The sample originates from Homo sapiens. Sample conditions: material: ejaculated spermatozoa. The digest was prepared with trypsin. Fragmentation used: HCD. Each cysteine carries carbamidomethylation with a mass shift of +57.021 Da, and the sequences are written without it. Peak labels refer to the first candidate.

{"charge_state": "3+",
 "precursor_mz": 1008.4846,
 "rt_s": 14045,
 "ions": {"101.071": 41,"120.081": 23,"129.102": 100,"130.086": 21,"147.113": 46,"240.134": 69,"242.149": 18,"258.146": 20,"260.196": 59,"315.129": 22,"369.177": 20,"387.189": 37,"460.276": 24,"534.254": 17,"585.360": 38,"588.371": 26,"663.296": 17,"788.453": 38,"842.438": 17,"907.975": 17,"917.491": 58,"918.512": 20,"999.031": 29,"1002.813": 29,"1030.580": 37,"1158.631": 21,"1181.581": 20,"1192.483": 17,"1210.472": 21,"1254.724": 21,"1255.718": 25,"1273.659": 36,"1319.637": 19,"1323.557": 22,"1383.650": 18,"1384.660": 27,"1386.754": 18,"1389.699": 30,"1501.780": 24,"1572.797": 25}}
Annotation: 147.113 y(1); 260.196 y(2); 460.276 y(4); 588.371 y(5); 788.453 y(7); 917.491 y(8); 1030.580 y(9); 1158.631 y(10); 1273.659 y(11); 1386.754 y(12); 1501.780 y(13); 1572.797 y(14); 1383.650 y(24)++; 258.146 b(2); 387.189 b(3); 534.254 b(4); 663.296 b(5); 1210.472 b(10); 1323.557 b(11); 129.102 y(1)-H2O; 130.086 y(1)-NH3; 842.438 y(15)-NH3++; 240.134 b(2)-H2O; 369.177 b(3)-H2O; 1192.483 b(10)-H2O; 1002.813 p-NH3+++; 242.149 int(LQ); 315.129 int(QAD); 101.071 Imm-Q; 120.081 Imm-F
Possible identities:
- EKEFEETMDALQADIDQLEAEKAELK - almost certain
Formula: C129H207N31O50S | Error: -0.3 ppm | Cleavages seen: 18 of 25 | Source protein: Dynactin subunit 1 (DCTN1, Q14203) | Location: 1009-1034 | Residues the ladder does not order: E1-K2, E6-A10, A20-E21, A23-E24